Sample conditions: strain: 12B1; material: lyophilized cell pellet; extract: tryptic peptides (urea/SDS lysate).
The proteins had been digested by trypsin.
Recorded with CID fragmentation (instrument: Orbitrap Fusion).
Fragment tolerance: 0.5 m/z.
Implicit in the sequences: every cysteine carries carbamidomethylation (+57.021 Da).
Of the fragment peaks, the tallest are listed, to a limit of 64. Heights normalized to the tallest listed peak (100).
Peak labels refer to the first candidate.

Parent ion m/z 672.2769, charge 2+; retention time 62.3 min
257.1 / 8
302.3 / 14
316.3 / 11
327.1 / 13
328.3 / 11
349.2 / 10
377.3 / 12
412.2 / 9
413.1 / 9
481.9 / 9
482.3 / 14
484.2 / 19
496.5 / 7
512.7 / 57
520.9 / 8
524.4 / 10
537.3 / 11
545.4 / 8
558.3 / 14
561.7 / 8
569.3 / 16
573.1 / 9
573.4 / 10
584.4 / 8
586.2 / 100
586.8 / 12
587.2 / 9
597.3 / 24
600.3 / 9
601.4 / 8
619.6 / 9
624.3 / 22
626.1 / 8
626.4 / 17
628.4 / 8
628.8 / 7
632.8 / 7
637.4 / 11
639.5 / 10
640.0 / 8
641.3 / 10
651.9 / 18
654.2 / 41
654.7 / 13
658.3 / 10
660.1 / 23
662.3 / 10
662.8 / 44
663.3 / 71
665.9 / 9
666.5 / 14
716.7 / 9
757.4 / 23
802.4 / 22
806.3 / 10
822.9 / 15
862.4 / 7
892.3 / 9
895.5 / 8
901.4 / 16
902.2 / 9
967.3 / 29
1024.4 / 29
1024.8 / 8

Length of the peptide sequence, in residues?
Number of residues: 11.

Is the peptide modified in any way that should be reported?
Yes, oxidation on M9.

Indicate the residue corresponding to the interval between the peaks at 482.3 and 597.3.
Here the gap is 115.0, a match for aspartate (D) with its residue mass of 115.0.

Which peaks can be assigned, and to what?
482.3	y3
597.3	y4
757.4	y5
967.3	y7
484.2	y7^2+
1024.4	y8
512.7	y8^2+
586.2	y9^2+
377.3	b4
862.4	b8
302.3	b3-18
569.3	b6-18
349.2	a4
663.3	precursor-18^2+

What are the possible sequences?
1. ATFGPLCDM(ox)CR (99%)

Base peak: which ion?
m/z 586.2, ion y9^2+, the last 9 residues (FGPLCDMCR), charge 2+.